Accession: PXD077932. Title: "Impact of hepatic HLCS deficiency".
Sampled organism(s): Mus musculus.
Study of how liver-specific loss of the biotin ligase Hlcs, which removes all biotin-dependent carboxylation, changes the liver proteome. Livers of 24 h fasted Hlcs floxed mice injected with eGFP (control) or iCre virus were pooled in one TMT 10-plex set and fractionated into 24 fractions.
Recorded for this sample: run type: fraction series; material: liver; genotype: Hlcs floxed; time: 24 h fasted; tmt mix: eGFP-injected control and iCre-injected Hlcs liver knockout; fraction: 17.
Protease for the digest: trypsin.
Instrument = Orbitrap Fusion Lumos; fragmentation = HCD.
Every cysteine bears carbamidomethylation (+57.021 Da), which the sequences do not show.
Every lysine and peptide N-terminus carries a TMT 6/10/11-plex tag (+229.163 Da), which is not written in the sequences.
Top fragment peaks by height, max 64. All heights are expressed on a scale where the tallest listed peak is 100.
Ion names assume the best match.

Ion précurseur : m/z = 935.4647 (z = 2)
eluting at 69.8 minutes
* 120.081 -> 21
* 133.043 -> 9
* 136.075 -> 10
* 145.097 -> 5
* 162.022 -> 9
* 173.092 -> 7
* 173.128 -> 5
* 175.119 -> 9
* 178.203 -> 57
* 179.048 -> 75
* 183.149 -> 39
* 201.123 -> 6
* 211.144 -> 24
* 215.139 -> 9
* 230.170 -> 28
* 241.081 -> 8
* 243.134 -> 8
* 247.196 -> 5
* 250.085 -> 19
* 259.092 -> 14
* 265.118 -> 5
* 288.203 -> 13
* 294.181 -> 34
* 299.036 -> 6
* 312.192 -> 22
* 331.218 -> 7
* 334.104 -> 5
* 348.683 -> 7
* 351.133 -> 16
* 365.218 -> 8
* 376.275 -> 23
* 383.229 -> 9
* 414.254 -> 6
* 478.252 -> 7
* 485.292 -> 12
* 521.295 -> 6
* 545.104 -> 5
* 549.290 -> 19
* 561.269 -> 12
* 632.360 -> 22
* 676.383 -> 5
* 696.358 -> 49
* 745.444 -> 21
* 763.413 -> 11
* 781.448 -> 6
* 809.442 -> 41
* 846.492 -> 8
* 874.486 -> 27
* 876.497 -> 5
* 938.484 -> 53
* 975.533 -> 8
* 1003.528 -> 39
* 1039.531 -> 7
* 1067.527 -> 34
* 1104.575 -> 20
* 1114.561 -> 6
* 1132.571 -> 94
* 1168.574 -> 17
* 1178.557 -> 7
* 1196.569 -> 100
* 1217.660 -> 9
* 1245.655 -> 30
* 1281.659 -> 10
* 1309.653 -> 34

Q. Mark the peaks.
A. y1 +C = 179.048 | y2 +A = 250.085 | y3 +T = 351.133 | y5 +PI = 561.269 | b1 +T = 331.218 | b2 +M(+15.99) = 478.252 | b3 +A = 549.290 | b4 +F = 696.358 | b5 +L = 809.442 | b6 +E = 938.484 | b7 +E = 1067.527 | b8 +E = 1196.569 | b9 +L = 1309.653 | b2-CH4SO = 414.254 | b3-CH4SO = 485.292 | b4-CH4SO = 632.360 | b5-CH4SO = 745.444 | b6-CH4SO = 874.486 | b7-CH4SO = 1003.528 | b8-CH4SO = 1132.571 | b8-H2O = 1178.557 | b9-CH4SO = 1245.655 | a3 = 521.295 | a5 = 781.448 | a7 = 1039.531 | a8 = 1168.574 | a9 = 1281.659 | int PIT-H2O = 294.181 | int PIT = 312.192 | int PITA = 383.229 | immonium F = 120.081 | immonium C(cam) = 133.043 | tag ion = 230.170

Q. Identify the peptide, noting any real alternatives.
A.
#1 TM(+15.99)AFLEEELPITAC 99%

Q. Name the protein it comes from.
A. Pregnancy zone protein (Pzp, Q61838), residues 236 to 249.

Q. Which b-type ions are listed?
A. b1, b2, b3, b4, b5, b6, b7, b8 and b9.

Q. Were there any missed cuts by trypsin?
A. No site was missed.

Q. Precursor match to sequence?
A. Error in ppm: +2.4 (calculated m/z 935.4624).